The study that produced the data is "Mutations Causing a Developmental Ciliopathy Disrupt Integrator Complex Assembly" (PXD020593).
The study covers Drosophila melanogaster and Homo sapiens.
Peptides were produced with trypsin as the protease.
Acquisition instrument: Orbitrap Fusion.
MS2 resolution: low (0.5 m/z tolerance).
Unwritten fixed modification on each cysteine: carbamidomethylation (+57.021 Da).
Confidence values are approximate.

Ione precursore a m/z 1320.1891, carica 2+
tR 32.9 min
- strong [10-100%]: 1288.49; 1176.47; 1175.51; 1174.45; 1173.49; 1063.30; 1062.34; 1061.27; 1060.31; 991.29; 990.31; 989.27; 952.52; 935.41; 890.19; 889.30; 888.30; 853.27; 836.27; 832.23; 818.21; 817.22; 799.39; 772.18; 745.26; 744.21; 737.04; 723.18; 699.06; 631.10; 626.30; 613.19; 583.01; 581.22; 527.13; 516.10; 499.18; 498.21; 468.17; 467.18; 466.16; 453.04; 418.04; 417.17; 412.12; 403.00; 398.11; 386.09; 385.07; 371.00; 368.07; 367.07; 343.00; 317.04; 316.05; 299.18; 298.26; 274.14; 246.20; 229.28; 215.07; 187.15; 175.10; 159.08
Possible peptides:
1) VQAVLDNLVVAPGDLTTCQLEEVR	90%
Modifications: only the fixed ones; Error: +0.0 ppm; Intensity explained: 11%; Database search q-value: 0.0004; Stretches of unproven order: V1-A3, L5-D6, N7-L8, V10-E21
Ion assignments: y1 175.10, y2 274.14, y3 403.00, b3 299.18, b4 398.11, b6 626.30, b8 853.27, b9 952.52, b7-NH3 723.18, b9-NH3 935.41